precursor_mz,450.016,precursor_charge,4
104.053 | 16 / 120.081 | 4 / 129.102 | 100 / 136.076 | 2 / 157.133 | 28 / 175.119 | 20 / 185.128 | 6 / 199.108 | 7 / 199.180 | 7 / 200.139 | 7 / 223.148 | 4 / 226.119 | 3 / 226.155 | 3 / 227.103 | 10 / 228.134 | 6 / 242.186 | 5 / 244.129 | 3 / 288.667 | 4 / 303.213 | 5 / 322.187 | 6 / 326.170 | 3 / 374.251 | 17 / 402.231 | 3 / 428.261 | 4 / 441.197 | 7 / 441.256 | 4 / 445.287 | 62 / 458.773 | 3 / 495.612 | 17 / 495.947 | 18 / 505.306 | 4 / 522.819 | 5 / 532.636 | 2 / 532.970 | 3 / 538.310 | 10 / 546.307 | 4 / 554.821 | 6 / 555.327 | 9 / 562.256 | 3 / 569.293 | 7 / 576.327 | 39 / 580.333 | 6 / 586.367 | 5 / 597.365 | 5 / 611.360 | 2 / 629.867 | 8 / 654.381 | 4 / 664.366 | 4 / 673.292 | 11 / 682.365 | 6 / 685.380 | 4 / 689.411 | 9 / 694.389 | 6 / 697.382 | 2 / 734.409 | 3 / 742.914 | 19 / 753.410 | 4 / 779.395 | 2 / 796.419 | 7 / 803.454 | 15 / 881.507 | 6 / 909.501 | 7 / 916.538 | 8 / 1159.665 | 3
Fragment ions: {"y4": 445.287, "y5": 576.327, "a2": 157.133, "y1": 175.119, "y13^2+": 742.914, "y13^3+ iso1": 495.947, "y3": 374.251, "y13^3+": 495.612, "M immonium": 104.053, "y7": 803.454, "int PE": 227.103, "y14^3+": 538.310, "y6": 689.411, "y8": 916.538, "y11^2+": 629.867, "int PEVDK": 569.293, "int PEVD": 441.197, "int PE-CO": 199.108, "int AK": 200.139, "y12^2+": 694.389, "b10^2+": 554.821, "int LN": 228.134, "b8": 881.507, "b2": 185.128, "y10^2+": 580.333, "y9^2+": 522.819, "y2": 303.213, "int LK": 242.186, "y5^2+": 288.667, "y4-NH3": 428.261, "b8^2+": 441.256, "y4^2+": 223.148, "b10-NH3^2+": 546.307, "b7": 753.410, "y12-H2O^2+": 685.380, "y8^2+": 458.773, "int DK": 244.129, "int KP": 226.155, "int PEV": 326.170, "y10": 1159.665, "y7^2+": 402.231, "b11^2+": 611.360}
Top hit: ALKPEVDKLNIMAAKR
Probability correct: 99%
Matched intensity: 68%; Protein: Catenin alpha-1 (CTNNA1, P35221); Species: Homo sapiens; Residues whose order the peaks leave open: A1-L2

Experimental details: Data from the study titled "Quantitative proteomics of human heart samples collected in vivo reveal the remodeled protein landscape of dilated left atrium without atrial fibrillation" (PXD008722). The biological source of the sample is Homo sapiens. Sample conditions: material: right atrium biopsy; clinical group: mitral valve regurgitation; fraction: 5. Digestion protease: trypsin. Fragmentation by HCD; spectra measured on Q Exactive.